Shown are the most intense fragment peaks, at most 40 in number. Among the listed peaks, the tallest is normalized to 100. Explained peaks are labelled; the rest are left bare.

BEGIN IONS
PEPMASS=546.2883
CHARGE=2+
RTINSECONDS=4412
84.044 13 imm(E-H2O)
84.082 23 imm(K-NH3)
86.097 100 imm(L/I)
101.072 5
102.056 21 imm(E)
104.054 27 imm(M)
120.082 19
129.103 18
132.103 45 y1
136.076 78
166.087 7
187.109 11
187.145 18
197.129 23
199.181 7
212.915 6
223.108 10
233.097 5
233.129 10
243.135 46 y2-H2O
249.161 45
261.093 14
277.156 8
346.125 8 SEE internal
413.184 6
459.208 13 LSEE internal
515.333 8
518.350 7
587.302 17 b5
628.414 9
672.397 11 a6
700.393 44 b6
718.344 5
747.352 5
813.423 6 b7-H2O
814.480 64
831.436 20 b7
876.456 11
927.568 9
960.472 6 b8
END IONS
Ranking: {"KLSEEIMEI": 0.70, "KTIEDIMEL": 0.15, "KESLELMEL": 0.15}
Observed mass: 1090.562 Da

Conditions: Sample origin: Homo sapiens. Recorded for this sample: extract: MHC class I immunoprecipitated peptides. No enzymatic digestion preceded the measurement of these peptides. The measurements were made on orbitrap.